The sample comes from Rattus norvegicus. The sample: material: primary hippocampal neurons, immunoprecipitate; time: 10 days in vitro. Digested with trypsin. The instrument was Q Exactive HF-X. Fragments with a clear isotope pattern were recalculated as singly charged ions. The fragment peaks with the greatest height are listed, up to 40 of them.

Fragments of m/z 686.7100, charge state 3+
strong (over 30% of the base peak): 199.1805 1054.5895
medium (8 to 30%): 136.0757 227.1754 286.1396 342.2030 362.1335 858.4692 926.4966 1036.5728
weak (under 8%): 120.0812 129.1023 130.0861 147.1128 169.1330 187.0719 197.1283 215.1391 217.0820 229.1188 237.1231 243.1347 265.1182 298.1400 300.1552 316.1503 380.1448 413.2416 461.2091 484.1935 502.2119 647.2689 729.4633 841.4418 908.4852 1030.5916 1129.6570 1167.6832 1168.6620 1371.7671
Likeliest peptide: LLDAVDTYIPVPTRDLEK
ID confidence: strong, 90%
PTMs: none
Elemental formula: C93H152N22O30
Calculated mass: 2057.1045 Da
Error: +1.8 ppm
Intensity explained: 85%
Bonds covered: 7 of 17
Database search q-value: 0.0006
Ion assignments: y1-H2O 129.1023 | y1-NH3 130.0861 | imm(Y) 136.0757 | y1 147.1128 | int. PV-CO 169.1330 | int. DA 187.0719 | int. PV 197.1283 | a2 199.1805 | int. LE-CO 215.1391 | int. DT 217.0820 | b2 227.1754 | int. LD 229.1188 | int. TY-CO 237.1231 | int. LE 243.1347 | int. TY 265.1182 | int. DAV 286.1396 | int. VDT-H2O 298.1400 | int. LDA 300.1552 | int. VDT 316.1503 | b3 342.2030 | int. DTY-H2O 362.1335 | int. DTY 380.1448 | b4 413.2416 | y7-NH3 841.4418 | y7 858.4692 | y9-H2O 1036.5728 | y9 1054.5895 | y10 1167.6832